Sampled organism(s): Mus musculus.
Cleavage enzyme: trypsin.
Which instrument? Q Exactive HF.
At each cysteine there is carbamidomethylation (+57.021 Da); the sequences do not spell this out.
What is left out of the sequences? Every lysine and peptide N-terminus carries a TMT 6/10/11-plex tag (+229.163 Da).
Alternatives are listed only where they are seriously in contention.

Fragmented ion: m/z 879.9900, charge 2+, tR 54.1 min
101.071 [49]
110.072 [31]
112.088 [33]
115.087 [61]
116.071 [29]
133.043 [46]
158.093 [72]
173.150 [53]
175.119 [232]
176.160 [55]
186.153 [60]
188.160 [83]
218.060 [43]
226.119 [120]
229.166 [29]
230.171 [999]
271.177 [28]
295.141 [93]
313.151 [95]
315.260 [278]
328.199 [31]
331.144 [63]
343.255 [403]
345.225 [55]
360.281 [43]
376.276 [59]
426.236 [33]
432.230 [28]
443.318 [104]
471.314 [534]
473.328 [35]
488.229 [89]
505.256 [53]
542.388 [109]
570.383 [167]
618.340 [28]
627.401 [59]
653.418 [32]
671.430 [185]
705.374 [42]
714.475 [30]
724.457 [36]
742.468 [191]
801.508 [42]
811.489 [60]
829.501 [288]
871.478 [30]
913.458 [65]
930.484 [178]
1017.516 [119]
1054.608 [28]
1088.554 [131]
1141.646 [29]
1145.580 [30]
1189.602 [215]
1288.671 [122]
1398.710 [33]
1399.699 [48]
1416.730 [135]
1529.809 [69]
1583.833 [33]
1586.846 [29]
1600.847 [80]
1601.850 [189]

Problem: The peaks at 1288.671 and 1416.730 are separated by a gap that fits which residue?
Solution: A residue mass of 128.059, that of glutamine (Q), matches the observed gap of 128.059.

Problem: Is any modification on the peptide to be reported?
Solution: None.

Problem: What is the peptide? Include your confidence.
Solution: LQVTASPQSLCGLR, probability 99%

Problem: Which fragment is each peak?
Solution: 230.171 intact tag | 471.314 b2 | 343.255 b1 | 829.501 b6 | 315.260 a1 | 175.119 y1 | 1189.602 y11 | 742.468 b5 | 671.430 b4 | 930.484 y8 | 570.383 b3 | 1416.730 y13 | 1088.554 y10 | 1288.671 y12 | 226.119 int(PQ) | 1017.516 y9 | 542.388 a3 | 443.318 a2 | 313.151 int(SPQ) | 295.141 int(SPQ-H2O) | 488.229 y4-NH3 | 158.093 y1-NH3 | 913.458 y8-NH3 | 331.144 int(LCG) | 811.489 b6-H2O | 345.225 y3 | 505.256 y4 | 101.071 imm(Q) | 1399.699 y13-NH3 | 133.043 imm(C(cam)) | 218.060 int(CG) | 801.508 a6 | 705.374 y6 | 724.457 b5-H2O | 112.088 imm(R-NH3) | 1398.710 y13-H2O | 426.236 int(PQSL) | 653.418 b4-H2O | 328.199 y3-NH3 | 871.478 precursor-NH3²⁺ | 714.475 a5 | 1141.646 b9 | 618.340 y5 | 1054.608 b8 | 271.177 y2-NH3

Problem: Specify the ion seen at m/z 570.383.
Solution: m/z 570.383 is assigned as b3, that is, the first 3 residues (LQV), charge 1+.